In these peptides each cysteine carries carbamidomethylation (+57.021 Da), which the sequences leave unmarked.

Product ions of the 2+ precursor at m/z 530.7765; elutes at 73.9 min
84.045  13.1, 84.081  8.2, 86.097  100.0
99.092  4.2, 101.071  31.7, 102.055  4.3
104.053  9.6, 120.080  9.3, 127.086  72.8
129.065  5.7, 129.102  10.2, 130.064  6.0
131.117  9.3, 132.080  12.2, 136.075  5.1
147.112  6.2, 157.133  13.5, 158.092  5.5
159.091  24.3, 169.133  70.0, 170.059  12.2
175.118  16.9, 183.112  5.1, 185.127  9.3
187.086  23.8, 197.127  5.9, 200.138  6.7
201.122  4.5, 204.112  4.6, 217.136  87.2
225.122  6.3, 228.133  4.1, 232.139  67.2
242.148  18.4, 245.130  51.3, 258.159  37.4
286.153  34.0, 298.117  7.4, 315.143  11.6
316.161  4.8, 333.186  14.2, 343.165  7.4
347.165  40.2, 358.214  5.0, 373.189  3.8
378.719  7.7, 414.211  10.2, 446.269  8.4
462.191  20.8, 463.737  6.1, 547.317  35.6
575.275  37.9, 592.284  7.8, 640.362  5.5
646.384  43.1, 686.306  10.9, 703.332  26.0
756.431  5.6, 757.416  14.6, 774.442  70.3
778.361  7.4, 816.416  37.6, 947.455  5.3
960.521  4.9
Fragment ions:
84.045: Q-17 immonium
86.097: L/I immonium
101.071: Q immonium
104.053: M immonium
158.092: y1-17
175.118: y1
217.136: a2
232.139: y2
242.148: internal-LQ
245.130: b2
343.165: y6-18^2+
347.165: y3
358.214: b3
373.189: internal-MLQ
462.191: y4
575.275: y5
686.306: y6-17
703.332: y6
816.416: y7
947.455: y8
Top hit: LMLQIDN(+0.98)GR - confident
Formula: C44H77N13O15S
Calculated mass: 1059.5383 Da
Precursor error: +0.2 ppm
Matched intensity: 47%
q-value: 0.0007
From protein: Keratin 97 (LOC115578798, A0A671TRP5)
Protein positions: 138-146
Taxon: Sparus aurata
Precursor neutral mass: 1059.538 Da
Order not fixed by the main ion series: none

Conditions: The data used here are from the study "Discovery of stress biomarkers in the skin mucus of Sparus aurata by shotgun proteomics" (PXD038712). Species: Sparus aurata. Sample conditions: material: skin mucus; treatment: hypoxia. Cleaved with trypsin. Acquisition instrument: Q Exactive.